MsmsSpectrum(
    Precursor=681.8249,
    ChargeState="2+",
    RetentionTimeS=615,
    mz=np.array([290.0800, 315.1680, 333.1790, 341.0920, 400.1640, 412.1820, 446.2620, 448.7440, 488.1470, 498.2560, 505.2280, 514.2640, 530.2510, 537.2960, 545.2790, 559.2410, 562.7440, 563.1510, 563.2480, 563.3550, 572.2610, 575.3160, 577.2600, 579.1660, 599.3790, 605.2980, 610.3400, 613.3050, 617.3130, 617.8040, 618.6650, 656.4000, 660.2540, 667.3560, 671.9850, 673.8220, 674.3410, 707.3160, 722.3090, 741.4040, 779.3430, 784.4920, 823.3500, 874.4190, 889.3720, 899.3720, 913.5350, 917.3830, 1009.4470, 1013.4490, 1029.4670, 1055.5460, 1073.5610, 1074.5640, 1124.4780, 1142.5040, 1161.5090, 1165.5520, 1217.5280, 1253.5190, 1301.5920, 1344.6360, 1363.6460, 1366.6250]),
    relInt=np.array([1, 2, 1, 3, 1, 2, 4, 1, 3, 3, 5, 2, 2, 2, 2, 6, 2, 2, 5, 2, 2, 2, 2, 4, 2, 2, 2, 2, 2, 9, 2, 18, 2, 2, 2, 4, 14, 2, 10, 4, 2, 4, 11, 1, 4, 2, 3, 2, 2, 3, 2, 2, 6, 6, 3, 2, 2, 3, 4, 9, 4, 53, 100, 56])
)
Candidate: EC[+57.0215]C[+57.0215]EKPLLE[+57.0215]K
Conf.: 35%
Measured neutral mass: 1361.635 Da
Assignments:
| m/z | ion |
|---|---|
| 290.0800 | b2 |
| 315.1680 | y2-H2O |
| 333.1790 | y2 |
| 446.2620 | y3 |
| 537.2960 | y8^2 |
| 617.3130 | y9^2 |
| 656.4000 | y5 |
| 784.4920 | y6 |
| 899.3720 | b7-H2O |
| 913.5350 | y7 |
| 917.3830 | b7 |
| 1013.4490 | b8-NH3 |
| 1055.5460 | y8-H2O |
| 1073.5610 | y8 |
| 1074.5640 | y8 iso1 |

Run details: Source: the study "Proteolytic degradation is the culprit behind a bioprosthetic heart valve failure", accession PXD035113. Sample species: Homo sapiens. The sample was digested using trypsin. Data acquired on maXis.